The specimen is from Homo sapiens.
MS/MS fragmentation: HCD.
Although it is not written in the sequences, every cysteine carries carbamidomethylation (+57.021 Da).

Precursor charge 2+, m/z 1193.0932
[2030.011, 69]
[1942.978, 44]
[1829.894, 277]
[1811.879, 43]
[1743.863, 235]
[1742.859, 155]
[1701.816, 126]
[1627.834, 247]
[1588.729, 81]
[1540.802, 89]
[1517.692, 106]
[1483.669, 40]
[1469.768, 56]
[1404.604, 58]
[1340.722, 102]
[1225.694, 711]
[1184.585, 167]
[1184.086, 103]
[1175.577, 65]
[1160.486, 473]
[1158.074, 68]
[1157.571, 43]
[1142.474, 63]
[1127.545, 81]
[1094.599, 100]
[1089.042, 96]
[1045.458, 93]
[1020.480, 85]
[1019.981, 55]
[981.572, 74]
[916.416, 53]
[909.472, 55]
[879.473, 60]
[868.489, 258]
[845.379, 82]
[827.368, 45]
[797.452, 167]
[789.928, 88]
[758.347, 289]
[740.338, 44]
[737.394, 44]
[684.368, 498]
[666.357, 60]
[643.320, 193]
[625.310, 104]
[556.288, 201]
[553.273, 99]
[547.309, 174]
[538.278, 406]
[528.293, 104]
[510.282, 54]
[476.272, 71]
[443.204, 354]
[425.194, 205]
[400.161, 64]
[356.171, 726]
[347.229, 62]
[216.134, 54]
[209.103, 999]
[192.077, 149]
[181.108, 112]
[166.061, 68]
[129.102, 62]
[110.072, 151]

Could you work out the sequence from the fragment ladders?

The 2+ precursor at m/z 1193.0932 corresponds to a neutral mass of 2384.172 Da.

In the y series, reading runs from the C-terminus and begins at water plus a proton (19.018):
y 347.229: +328.211 = a gap (residues unknown)
y 476.272: +129.043 = E
y 547.309: +71.037 = A
y 684.368: +137.059 = H
y 797.452: +113.084 = L/I
y 868.489: +71.037 = A
y 981.572: +113.083 = L/I
y 1225.694: +244.122 = maybe F + P, or L/I + M; order not shown
y 1340.722: +115.028 = D
y 1469.768: +129.046 = E
y 1540.802: +71.034 = A
y 1627.834: +87.032 = S
y 1742.859: +115.025 = perhaps D
y 1829.894: +87.035 = S
y 1942.978: +113.084 = L/I
y 2030.011: +87.033 = S
Last y -> MH+ (whole peptide): 355.17 = a gap (residues unknown)

b series, read from the N-terminus, beginning at a proton (1.007):
b2 209.103: +208.096 = maybe A + H; order not shown
b3 356.171: +147.068 = F
b4 443.204: +87.033 = S
b5 556.288: +113.084 = L/I
b6 643.320: +87.032 = S
b7 758.347: +115.027 = perhaps D
b8 845.379: +87.032 = S
b9 916.416: +71.037 = A
b10 1045.458: +129.042 = E
b11 1160.486: +115.028 = D
b13 1404.604: +244.118 = maybe F + P, or L/I + M; order not shown
b14 1517.692: +113.088 = L/I
b15 1588.729: +71.037 = A
b16 1701.816: +113.087 = L/I

So far the sequence reads (208.096 Da)FSLS(115.027 Da)SAED(244.118 Da)LALHAE(328.211 Da), with masses in place of the unread parts. L = Leu or Ile.

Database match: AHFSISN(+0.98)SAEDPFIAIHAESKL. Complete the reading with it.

The gap of 208.096 is AH, calculated 208.096.
The gap of 115.027 is N(+0.98), calculated 115.027.
The gap of 244.118 is PF, calculated 244.121.
The gap of 328.211 is SKL, calculated 328.211.
Whole peptide: calculated 2384.165 Da, measured 2384.172.

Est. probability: 99%
Fragment ions:
imm. H 110.072
a2 181.108
b2 209.103
SK internal 216.134
y3 347.229
b3 356.171
b4-H2O 425.194
b4 443.204
y4 476.272
a5 528.293
b5-H2O 538.278
y5 547.309
b5 556.288
b6-H2O 625.310
b6 643.320
y6-H2O 666.357
y6 684.368
b7-H2O 740.338
b7 758.347
y7 797.452
b8-H2O 827.368
b8 845.379
y8 868.489
b9 916.416
y9 981.572
b19++ 1019.981
b19++ iso1 1020.480
b10 1045.458
y20++ 1089.042
b21++ 1127.545
b11-H2O 1142.474
y21++ 1157.571
y21++ iso1 1158.074
b11 1160.486
p-H2O++ 1184.086
p-NH3++ 1184.585
y11 1225.694
y12 1340.722
b13 1404.604
y13 1469.768
b14 1517.692
y14 1540.802
b15 1588.729
y15 1627.834
b16 1701.816
y16 1742.859
y16 iso1 1743.863
y17-H2O 1811.879
y17 1829.894
y18 1942.978
y19 2030.011